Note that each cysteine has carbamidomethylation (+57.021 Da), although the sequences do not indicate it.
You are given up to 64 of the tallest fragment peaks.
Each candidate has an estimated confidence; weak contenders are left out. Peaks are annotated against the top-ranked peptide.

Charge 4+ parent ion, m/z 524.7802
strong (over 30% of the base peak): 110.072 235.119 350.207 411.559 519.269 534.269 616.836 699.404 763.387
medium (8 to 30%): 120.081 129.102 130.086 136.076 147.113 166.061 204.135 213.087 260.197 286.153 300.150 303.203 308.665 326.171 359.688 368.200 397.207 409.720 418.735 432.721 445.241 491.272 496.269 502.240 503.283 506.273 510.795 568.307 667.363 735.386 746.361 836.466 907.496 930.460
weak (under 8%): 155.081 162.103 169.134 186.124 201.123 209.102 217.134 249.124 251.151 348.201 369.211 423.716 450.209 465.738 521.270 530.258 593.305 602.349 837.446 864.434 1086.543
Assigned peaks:
- 147.11: y(1)
- 204.14: y(2)
- 303.20: y(3)
- 503.28: y(5)
- 602.35: y(6)
- 699.40: y(7)
- 350.21: y(7)(2+)
- 836.47: y(8)
- 418.74: y(8)(2+)
- 907.50: y(9)
- 510.80: y(10)(2+)
- 568.31: y(11)(2+)
- 616.84: y(12)(2+)
- 411.56: y(12)(3+)
- 667.36: y(13)(2+)
- 445.24: y(13)(3+)
- 235.12: b(2)
- 348.20: b(3)
- 519.27: b(5)
- 308.67: b(6)(2+)
- 763.39: b(7)
- 864.43: b(8)
- 432.72: b(8)(2+)
- 129.10: y(1)-18
- 130.09: y(1)-17
- 186.12: y(2)-18
- 502.24: b(5)-17
- 300.15: b(6)-17(2+)
- 746.36: b(7)-17
- 423.72: b(8)-18(2+)
- 491.27: a(5)
- 155.08: internal GP
- 209.10: internal AH
- 213.09: internal PD
- 249.12: internal FT
- 251.15: internal HI
- 326.17: internal PDL
- 397.21: internal PDLA
- 534.27: internal PDLAH
- 110.07: immonium H
- 120.08: immonium F
Peptide candidates: {"PHINGPFTPDLAHPVAEVGK": "99%"}
Modifications: none; Matched intensity: 81%; Protein: Aconitate hydratase, mitochondrial (ACO2, Q99798); Position in protein: 347-366; Protein's organism: Homo sapiens; Order not fixed by the main ion series: P1-H2, N4-G5, A16-E17

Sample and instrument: Sample organism: Homo sapiens. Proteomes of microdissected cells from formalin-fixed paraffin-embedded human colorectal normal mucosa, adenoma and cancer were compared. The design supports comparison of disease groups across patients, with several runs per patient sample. Recorded for this sample: material: colorectal tissue, microdissected cells (FFPE); clinical group: normal mucosa. Enzyme: trypsin. Fragmentation was done with HCD.